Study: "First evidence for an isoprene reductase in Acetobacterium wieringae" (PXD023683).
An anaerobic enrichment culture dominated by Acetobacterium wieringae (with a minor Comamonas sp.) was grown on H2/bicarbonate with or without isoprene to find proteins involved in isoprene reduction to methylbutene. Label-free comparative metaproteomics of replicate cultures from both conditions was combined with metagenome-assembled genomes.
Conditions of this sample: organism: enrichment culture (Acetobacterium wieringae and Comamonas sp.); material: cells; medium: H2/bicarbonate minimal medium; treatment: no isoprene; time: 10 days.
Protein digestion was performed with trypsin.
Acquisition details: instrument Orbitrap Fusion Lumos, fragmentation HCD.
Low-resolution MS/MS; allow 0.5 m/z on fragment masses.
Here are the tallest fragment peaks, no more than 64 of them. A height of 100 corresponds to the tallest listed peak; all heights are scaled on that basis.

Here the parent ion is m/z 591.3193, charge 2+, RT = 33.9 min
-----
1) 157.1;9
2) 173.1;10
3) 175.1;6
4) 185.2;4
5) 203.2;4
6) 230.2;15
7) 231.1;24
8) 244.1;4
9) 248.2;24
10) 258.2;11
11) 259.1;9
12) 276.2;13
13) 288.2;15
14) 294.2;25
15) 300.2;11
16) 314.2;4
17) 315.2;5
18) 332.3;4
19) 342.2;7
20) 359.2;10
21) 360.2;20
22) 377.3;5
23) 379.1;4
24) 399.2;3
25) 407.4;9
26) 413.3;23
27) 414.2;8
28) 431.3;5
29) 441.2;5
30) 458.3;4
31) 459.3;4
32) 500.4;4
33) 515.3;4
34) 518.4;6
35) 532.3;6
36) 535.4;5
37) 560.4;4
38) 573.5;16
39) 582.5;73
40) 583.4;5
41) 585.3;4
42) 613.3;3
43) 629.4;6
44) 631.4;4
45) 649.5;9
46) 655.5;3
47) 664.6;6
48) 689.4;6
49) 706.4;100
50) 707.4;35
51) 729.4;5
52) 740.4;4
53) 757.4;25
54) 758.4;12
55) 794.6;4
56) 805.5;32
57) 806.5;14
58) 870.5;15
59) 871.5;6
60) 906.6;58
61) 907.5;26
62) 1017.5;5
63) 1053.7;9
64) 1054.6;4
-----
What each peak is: 294.2 = y2 +FK, 407.4 = y3 +I, 535.4 = y4 +Q, 649.5 = y5 +N, 706.4 = y6 +G, 805.5 = y7 +V, 906.6 = y8 +T, 1053.7 = y9 +F, 276.2 = b2 +QF, 377.3 = b3 +T, 631.4 = y5-18, 689.4 = y6-17, 258.2 = b2-18, 359.2 = b3-18, 360.2 = b3-17, 458.3 = b4-18, 515.3 = b5-18, 629.4 = b6-18, 757.4 = b7-18, 870.5 = b8-18, 1017.5 = b9-18, 248.2 = a2, 582.5 = p-18^2+, 707.4 = y6 iso1, 806.5 = y7 iso1, 907.5 = y8 iso1, 1054.6 = y9 iso1
Possible peptides:
#1 QFTVGNQIFK [99%]
Modifications: none; Calculated monoisotopic mass: 1180.6241 Da; Intensity explained: 67%; Bond coverage: 8 of 9